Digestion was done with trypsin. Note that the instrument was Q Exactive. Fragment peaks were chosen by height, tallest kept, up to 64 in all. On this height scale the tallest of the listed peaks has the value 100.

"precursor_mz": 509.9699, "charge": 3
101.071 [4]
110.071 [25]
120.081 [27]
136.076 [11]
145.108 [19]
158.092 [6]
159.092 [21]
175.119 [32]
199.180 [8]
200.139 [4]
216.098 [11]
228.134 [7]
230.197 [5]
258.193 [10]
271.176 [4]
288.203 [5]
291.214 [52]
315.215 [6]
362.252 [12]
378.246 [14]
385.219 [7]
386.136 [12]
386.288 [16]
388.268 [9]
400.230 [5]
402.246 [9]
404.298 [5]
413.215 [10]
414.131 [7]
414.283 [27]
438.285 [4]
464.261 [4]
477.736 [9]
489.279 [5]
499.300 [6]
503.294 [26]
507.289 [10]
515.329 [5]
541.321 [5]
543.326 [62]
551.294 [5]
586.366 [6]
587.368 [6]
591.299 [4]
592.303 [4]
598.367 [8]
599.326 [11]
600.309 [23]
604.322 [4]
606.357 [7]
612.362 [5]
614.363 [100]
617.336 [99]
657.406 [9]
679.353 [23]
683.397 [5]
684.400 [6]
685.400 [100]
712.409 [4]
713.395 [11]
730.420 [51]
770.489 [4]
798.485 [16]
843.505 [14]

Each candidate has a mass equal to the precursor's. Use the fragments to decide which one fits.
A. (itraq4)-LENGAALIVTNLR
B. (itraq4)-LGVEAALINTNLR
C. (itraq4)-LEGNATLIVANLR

Candidate B: (itraq4)-LGVEAALINTNLR.

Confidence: firm
Peak annotations:
145.108,tag ion
158.092,y_1-NH3
175.119,y_1
200.139,int(IN-CO)
216.098,int(NT)
228.134,int(IN)
230.197,a_1
258.193,b_1
271.176,y_2-NH3
288.203,y_2
315.215,b_2
385.219,y_3-NH3
386.288,a_3
402.246,y_3
414.283,b_3
503.294,y_4
515.329,a_4
543.326,b_4
586.366,a_5
599.326,y_5-H2O
600.309,y_5-NH3
614.363,b_5
617.336,y_5
657.406,a_6
685.400,b_6
712.409,y_6-H2O
713.395,y_6-NH3
730.420,y_6
770.489,a_7
798.485,b_7
843.505,y_7